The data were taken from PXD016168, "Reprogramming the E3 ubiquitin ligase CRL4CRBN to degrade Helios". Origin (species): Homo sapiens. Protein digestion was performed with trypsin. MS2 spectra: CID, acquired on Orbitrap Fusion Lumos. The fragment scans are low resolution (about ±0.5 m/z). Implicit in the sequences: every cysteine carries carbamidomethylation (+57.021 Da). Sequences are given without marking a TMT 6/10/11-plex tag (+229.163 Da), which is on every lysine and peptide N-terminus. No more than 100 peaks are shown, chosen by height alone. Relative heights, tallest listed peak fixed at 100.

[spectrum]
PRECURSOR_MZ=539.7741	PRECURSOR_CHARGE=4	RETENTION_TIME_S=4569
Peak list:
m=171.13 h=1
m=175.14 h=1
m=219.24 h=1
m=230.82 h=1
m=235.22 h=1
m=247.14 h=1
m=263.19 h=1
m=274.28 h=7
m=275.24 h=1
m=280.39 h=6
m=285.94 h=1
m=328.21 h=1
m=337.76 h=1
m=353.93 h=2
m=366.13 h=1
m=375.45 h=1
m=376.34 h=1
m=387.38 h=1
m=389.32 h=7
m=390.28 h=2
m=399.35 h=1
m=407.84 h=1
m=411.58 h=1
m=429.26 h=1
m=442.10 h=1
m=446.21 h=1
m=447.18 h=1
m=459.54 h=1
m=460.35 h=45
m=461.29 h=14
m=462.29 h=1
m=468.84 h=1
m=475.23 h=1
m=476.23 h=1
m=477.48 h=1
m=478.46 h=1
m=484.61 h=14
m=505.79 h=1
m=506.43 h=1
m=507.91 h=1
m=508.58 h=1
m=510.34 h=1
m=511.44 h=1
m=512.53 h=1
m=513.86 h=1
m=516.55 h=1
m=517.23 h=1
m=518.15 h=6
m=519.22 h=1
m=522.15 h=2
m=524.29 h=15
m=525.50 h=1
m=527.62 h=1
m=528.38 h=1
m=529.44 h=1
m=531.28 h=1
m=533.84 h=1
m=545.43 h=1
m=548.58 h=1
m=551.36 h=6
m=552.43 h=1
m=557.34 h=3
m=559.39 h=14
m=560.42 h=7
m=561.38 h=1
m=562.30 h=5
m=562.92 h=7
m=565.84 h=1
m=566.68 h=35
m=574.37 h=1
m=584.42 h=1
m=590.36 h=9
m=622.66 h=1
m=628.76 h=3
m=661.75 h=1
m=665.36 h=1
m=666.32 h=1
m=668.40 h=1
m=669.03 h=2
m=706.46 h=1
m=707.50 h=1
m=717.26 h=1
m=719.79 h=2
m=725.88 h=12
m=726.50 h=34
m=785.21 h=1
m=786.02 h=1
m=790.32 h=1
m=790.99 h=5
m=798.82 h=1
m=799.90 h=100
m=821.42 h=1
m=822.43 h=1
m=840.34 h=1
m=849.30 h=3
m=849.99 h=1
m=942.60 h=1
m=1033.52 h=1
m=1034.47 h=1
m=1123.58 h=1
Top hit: HSQHYQIPDDFVADVR
Match confidence: 99%
Lower-ranked matches: none found
PTMs: only the fixed ones | Calculated monoisotopic mass: 2155.0650 Da | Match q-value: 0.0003 | Species: Homo sapiens | Neutral mass: 2155.067 Da
Marked peaks: 274.28 y(2), 389.32 y(3), 460.35 y(4), 559.39 y(5), 280.39 y(5)(2+), 353.93 y(6)(2+), 719.79 y(12)(2+), 725.88 b(10)(2+), 484.61 b(10)(3+), 849.30 b(12)(2+), 566.68 b(12)(3+), 590.36 b(13)(3+), 390.28 y(3)+i, 461.29 y(4)+i, 560.42 y(5)+i